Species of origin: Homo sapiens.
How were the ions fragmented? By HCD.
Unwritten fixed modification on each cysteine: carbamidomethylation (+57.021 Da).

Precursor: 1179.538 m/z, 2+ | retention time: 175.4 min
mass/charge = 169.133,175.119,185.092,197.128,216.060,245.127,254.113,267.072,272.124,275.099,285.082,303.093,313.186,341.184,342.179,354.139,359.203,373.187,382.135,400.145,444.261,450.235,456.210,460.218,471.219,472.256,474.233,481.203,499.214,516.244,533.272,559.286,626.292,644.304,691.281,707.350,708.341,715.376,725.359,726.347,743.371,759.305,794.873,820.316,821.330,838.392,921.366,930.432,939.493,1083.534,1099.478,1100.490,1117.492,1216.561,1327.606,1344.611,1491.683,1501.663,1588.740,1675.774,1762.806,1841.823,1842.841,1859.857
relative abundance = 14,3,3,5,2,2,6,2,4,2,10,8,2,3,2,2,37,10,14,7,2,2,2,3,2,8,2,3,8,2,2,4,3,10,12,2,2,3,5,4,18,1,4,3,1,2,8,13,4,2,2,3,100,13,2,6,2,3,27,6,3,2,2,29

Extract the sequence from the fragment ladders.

Precursor record: m/z 1179.538 | charge 2+ | neutral mass 2357.061 Da.

The y ladder begins at 19.018 (water plus a proton) and is read from the C-terminus:
y1 175.119: +156.101 = R
y3 359.203: +184.084 = perhaps P + S (order unknown)
y4 474.233: +115.030 = D
y6 691.281: +217.048 = perhaps C(+57.02) + G (order unknown)
y7 820.316: +129.035 = E
y8 921.366: +101.050 = T
y10 1117.492: +196.126 = perhaps P + V (order unknown)
y11 1216.561: +99.069 = V
y12 1344.611: +128.050 = Q
y13 1491.683: +147.072 = F
y14 1588.740: +97.057 = P
y15 1675.774: +87.034 = S
y16 1762.806: +87.032 = S
y17 1859.857: +97.051 = P
From the end of the y ladder to the whole peptide (MH+): 498.21 = a gap, not read here

The b-ion series, read from the N-terminus, with a start of 1.007 (one proton):
b? 216.060: +215.053 = a gap, not read here
b? 303.093: +87.033 = S
b? 400.145: +97.052 = P
b? 499.214: +99.069 = V

The steps fix <215.053>SPVPSSPFQV<196.126>TE<217.048>D<184.084>R, where a mass stands for residues that they leave open.

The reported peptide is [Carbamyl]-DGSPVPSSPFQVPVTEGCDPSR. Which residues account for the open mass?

215.053: [Carbamyl]-DG, 215.054 by calculation
196.126: PV, 196.121 by calculation
217.048: GC[Carbamidomethyl], 217.052 by calculation
184.084: PS, 184.085 by calculation
Total: 2357.059 Da calculated, 2357.061 Da from the precursor.

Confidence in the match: 99%
Interpreted peaks:
1117.492,y10
359.203,y3
1859.857,y17
1588.740,y14
169.133,int(PV-28)
382.135,b4-18
1216.561,y11
930.432,y17^2
691.281,y6
373.187,int(PFQ)
644.304,int(PSSPFQ)
285.082,b3-18
303.093,b3
499.214,b5
472.256,int(PFQV)
921.366,y8
400.145,b4
1344.611,y12
1675.774,y15
254.113,int(PSS-18)
197.128,int(PV)
272.124,int(PSS)
794.873,y14^2
820.316,y7
460.218,int(SPFQ)
185.092,int(SP)
481.203,b5-18
341.184,int(GSPV)
1100.490,y10-18 M+1
175.119,y1
1762.806,y16
516.244,int(PSSPF)
275.099,a3
1842.841,y17-17
1099.478,y10-18
838.392,y15^2
474.233,y4
216.060,b2
245.127,y2-17
342.179,y3-17
1491.683,y13
471.219,a5